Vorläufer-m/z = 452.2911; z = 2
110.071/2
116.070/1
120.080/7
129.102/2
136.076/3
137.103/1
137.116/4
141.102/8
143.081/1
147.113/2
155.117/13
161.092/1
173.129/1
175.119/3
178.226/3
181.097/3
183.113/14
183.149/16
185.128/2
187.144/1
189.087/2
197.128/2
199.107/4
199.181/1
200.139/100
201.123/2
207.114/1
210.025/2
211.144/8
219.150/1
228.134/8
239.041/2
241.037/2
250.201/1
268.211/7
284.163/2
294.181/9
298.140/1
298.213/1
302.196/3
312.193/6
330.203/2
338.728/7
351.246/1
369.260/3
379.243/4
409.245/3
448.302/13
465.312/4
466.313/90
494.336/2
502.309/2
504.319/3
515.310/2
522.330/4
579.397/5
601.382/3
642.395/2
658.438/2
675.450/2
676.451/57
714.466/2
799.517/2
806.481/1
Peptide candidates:
* NIPIPTLK(+8.01) (0.99)
Mods: a heavy SILAC label on K8
Calculated monoisotopic mass: 902.5681 Da
Matched intensity: 74%
Backbone bonds with an ion: 5 of 7
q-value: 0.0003
Precursor neutral mass: 902.568 Da
Stretches of unproven order: N1-I2, L7-K8
Fragment annotation: y1-H2O+ = 137.12, internal PT-H2O = 181.10, internal IP-CO = 183.15, internal PT = 199.11, a2+ = 200.14, internal IP = 211.14, b2+ = 228.13, y2-H2O+ = 250.20, y2+ = 268.21, internal IPT-H2O = 294.18, internal IPT = 312.19, y6++ = 338.73, y3-H2O+ = 351.25, y3+ = 369.26, internal PIPT = 409.25, y4-H2O+ = 448.30, y4+ = 466.31, internal PIPTL = 522.33, y5+ = 579.40, y6-H2O+ = 658.44, y6+ = 676.45

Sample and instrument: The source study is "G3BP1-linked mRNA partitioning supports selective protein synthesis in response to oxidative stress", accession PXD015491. Taxonomy: Homo sapiens. Recorded for this sample: strain: PC-3; material: cells; extract: streptavidin pull-down of APEX-biotinylated proteins; silac mix: light empty-vector APEX control and heavy APEX-G3BP1. Protease: trypsin. Acquisition details: instrument Orbitrap Fusion Lumos, fragmentation HCD.